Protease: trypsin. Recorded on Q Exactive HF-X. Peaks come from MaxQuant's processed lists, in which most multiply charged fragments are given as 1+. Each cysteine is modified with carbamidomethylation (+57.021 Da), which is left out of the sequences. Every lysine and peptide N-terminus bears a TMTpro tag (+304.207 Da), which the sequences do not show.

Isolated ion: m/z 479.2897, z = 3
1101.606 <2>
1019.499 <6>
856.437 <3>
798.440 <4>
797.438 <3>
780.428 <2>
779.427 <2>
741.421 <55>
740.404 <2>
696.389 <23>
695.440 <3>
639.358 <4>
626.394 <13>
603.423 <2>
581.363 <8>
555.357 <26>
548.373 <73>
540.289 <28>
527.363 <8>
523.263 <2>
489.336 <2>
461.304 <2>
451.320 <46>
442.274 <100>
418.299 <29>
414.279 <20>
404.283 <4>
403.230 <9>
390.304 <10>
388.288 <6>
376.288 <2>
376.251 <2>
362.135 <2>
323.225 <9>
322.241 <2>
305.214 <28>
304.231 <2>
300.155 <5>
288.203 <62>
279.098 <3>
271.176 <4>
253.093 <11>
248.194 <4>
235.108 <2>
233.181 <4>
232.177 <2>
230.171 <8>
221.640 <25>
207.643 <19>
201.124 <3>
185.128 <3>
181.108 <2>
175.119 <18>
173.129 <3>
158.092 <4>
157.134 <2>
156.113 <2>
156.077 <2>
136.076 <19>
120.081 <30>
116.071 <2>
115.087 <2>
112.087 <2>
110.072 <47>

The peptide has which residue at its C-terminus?
Lysine, written K.

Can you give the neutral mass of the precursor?
The neutral mass is 1434.847 Da, from (m/z − 1.00728) × 3.

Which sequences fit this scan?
{"HLADFPK": "confident, 99%"}

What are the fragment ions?
110.072: H immonium
120.081: F immonium
157.134: int LA-28
185.128: int LA
221.640: b1^2
300.155: int LAD
305.214: intact tag
414.279: a1
442.274: b1
451.320: y1
527.363: a2
548.373: y2
555.357: b2
626.394: b3
695.440: y3
741.421: b4

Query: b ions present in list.
b1, b2, b3 and b4.

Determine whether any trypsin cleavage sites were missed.
No.

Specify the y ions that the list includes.
y1, y2 and y3.

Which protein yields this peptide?
Small ribosomal subunit protein mS31 (MRPS31, A0A9F2NGK8), residues 297 to 303.